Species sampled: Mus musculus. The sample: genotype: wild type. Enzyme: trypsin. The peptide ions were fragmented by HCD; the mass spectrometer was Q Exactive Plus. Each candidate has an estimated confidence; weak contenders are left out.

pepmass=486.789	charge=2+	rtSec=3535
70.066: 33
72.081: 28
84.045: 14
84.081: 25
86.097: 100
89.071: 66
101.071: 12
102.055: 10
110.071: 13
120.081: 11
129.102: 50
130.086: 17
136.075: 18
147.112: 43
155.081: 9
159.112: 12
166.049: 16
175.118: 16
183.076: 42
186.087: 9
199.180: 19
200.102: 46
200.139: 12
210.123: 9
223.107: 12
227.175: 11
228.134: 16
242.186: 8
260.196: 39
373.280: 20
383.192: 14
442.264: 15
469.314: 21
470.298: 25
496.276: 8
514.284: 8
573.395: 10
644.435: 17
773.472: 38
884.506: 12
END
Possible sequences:
1. AQEATVLLK (prob. 0.99)
Modifications: none
Molecular formula: C43H77N11O14
Share of listed intensity explained: 64%
Bonds covered: 6 of 8
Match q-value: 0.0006
Residues the ladder does not order: A1-Q2, T5-V6
Peak annotations: 72.081 immonium V, 84.045 immonium E-18, 84.081 immonium K-17, 86.097 immonium L/I, 101.071 immonium Q, 102.055 immonium E, 129.102 y1-18, 130.086 y1-17, 147.112 y1, 183.076 b2-17, 199.180 internal LL-28, 200.102 b2, 227.175 internal LL, 242.186 y2-18, 260.196 y2, 373.280 y3, 442.264 y8-18^2, 573.395 y5, 644.435 y6, 773.472 y7, 884.506 y8-17